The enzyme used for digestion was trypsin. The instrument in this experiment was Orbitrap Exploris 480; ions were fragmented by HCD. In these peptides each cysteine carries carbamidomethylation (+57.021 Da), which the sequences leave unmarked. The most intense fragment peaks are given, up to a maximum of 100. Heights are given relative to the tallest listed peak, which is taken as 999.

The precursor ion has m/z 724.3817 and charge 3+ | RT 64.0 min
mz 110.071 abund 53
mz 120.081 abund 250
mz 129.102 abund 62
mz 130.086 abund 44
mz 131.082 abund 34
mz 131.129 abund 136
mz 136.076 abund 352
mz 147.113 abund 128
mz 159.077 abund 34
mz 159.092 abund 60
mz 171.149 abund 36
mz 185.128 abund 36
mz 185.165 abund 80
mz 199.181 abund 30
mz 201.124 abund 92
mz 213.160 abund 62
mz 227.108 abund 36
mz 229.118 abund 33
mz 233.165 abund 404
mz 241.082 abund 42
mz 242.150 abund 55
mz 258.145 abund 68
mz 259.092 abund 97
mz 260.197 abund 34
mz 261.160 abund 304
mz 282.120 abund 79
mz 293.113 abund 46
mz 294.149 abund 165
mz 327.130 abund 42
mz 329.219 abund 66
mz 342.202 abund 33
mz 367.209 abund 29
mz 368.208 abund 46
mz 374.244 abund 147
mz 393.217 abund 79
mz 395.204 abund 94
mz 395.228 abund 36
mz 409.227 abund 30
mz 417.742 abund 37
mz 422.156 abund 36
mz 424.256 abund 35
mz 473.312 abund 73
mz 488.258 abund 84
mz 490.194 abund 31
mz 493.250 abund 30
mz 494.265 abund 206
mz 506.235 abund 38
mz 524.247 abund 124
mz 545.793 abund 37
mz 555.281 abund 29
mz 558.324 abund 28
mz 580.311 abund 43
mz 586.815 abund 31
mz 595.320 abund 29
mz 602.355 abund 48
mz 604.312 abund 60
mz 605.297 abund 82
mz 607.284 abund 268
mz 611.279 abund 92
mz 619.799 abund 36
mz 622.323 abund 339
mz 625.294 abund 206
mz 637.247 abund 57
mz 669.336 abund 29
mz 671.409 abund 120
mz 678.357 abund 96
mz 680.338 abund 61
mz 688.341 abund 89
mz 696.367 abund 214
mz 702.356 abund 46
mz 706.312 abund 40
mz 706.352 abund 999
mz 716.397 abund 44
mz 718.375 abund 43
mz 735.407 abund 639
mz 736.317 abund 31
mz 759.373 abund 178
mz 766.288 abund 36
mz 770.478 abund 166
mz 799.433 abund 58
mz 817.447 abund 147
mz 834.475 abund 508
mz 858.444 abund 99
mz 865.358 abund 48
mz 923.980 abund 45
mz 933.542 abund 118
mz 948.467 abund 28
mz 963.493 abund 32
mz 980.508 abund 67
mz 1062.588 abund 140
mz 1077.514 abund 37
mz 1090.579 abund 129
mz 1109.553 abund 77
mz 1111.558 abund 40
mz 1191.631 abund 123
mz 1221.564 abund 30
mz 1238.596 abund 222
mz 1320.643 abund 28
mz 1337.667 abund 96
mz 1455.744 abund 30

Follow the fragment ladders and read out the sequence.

The precursor appears at m/z 724.3817 with charge 3+; its neutral mass is 2170.123 Da.

Take water plus a proton (19.018) as the start and read the y series from the C-terminus:
y1 147.113: +128.095 = K
y2 294.149: +147.036 = M(+15.99)
y3 393.217: +99.068 = V
y4 494.265: +101.048 = T
y5 622.323: +128.058 = Q
y6 735.407: +113.084 = L/I
y7 834.475: +99.068 = V
y8 933.542: +99.067 = V
y9 1062.588: +129.046 = E
y10 1191.631: +129.043 = E
y12 1455.744: +264.113 = tentatively T + Y, order unknown
How far from the last y ion to MH+? 715.39 = an unresolved gap

b series, N-terminal end first, starting from the mass of a proton (1.007):
b2 261.160: +260.153 = tentatively F + L/I, order unknown
b3 374.244: +113.084 = L/I
b4 473.312: +99.068 = V
b5 602.355: +129.043 = E
b6 716.397: +114.042 = N
b7 817.447: +101.050 = T
b8 980.508: +163.061 = Y
b9 1109.553: +129.045 = E
b10 1238.596: +129.043 = E
b11 1337.667: +99.071 = V

Putting the steps together: [260.153 Da]LVENTYEEVVLQTVM(+15.99)K. This is not a full sequence. L is written for L/I.

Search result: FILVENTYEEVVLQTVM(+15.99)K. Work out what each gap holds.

The gap of 260.153 is FI, calculated 260.152.
Calculated mass 2170.123 Da; observed 2170.123 Da.

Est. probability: 0.99
Annotation: 735.407 -> y6, 834.475 -> y7, 233.165 -> a2, 136.076 -> immonium Y, 622.323 -> y5, 261.160 -> b2, 120.081 -> immonium F, 1238.596 -> b10, 494.265 -> y4, 770.478 -> y7-64, 294.149 -> y2, 374.244 -> b3, 817.447 -> b7, 1062.588 -> y9, 147.113 -> y1, 1191.631 -> y10, 671.409 -> y6-64, 933.542 -> y8, 259.092 -> internal EE, 1337.667 -> b11, 201.124 -> internal TV, 605.297 -> y5-17, 185.165 -> internal LV-28, 393.217 -> y3, 1109.553 -> b9, 473.312 -> b4, 980.508 -> b8, 329.219 -> y3-64, 129.102 -> y1-18, 213.160 -> internal LV, 604.312 -> y5-18, 799.433 -> b7-18, 242.150 -> internal LQ, 602.355 -> b5, 368.208 -> y6(2+), 293.113 -> internal YE, 716.397 -> b6, 130.086 -> y1-17, 718.375 -> prec-18(3+), 241.082 -> internal EE-18, 417.742 -> y7(2+), 422.156 -> internal YEE, 342.202 -> internal LVE, 229.118 -> internal VE, 409.227 -> y7-17(2+), 1455.744 -> y12, 1221.564 -> b10-17, 669.336 -> y11-17(2+), 1320.643 -> b11-17, 558.324 -> y5-64